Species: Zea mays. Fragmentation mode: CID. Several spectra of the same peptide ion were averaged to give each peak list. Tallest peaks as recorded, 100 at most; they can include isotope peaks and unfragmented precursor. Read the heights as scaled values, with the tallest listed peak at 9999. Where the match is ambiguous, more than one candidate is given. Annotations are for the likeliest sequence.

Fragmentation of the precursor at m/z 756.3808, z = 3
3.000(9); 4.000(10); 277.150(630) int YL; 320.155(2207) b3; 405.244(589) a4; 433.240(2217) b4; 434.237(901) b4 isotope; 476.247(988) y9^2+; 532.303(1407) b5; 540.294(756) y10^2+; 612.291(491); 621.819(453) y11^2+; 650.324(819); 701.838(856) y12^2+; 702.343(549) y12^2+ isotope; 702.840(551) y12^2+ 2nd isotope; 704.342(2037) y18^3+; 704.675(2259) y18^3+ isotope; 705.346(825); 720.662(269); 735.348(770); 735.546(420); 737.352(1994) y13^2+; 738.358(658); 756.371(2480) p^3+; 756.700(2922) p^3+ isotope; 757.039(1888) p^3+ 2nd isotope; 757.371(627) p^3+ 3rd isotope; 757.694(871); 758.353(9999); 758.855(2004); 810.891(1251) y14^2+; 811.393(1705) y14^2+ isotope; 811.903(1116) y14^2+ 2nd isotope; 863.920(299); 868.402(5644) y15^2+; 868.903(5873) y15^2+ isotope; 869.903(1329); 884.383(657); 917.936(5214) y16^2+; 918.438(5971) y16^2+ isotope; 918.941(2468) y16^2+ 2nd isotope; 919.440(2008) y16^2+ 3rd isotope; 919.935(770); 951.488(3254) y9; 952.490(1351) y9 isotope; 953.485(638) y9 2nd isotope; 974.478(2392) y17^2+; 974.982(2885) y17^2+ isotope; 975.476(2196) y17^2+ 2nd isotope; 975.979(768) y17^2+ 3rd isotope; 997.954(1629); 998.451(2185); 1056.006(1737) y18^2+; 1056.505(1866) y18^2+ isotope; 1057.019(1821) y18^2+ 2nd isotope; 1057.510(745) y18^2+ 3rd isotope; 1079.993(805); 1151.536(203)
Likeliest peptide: GVYLVDFAC[+57.0215]YKPGGEHVVTR, very strong
PTMs: carbamidomethylation on C9
Monoisotopic mass: 2266.1205 Da
Matched intensity: 76%
Cleavages seen: 10 of 19